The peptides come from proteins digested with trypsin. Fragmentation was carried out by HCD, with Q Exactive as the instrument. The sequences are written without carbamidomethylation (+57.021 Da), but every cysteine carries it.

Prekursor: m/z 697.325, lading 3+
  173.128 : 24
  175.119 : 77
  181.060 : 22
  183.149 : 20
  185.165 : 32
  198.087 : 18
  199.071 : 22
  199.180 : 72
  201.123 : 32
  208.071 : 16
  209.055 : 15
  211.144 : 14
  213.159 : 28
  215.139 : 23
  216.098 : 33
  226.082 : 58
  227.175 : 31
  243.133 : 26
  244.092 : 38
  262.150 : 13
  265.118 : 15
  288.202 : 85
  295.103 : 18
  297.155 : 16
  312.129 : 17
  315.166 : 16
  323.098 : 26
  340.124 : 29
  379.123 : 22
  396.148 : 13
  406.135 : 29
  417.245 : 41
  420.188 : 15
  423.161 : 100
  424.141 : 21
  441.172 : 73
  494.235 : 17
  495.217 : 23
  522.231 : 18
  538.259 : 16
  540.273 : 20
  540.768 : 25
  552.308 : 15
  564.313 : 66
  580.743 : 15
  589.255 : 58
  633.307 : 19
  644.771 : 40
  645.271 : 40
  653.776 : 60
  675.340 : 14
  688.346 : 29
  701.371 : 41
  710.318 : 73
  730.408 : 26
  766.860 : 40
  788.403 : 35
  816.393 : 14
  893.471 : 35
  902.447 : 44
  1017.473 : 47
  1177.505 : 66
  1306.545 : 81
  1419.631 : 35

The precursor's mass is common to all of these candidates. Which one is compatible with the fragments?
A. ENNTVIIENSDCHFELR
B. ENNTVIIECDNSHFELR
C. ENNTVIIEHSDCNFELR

B

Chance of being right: 0.99
Assigned peaks: int TV-28 = 173.128, y1 = 175.119, int VI-28 = 185.165, int II-28 = 199.180, int TV = 201.123, int VI = 213.159, int IE-28 = 215.139, a2 = 216.098, b2-18 = 226.082, int II = 227.175, int IE = 243.133, b2 = 244.092, y2 = 288.202, int NTV-18 = 297.155, int NTV = 315.166, b3-18 = 340.124, y3 = 417.245, b4-18 = 441.172, y4 = 564.313, y9-17^2+ = 580.743, y9^2+ = 589.255, y10-18^2+ = 644.771, y10-18^2+ iso1 = 645.271, y10^2+ = 653.776, y5 = 701.371, y11^2+ = 710.318, y12^2+ = 766.860, y6 = 788.403, y13^2+ = 816.393, y7 = 902.447, y8 = 1017.473, y9 = 1177.505, y10 = 1306.545, y11 = 1419.631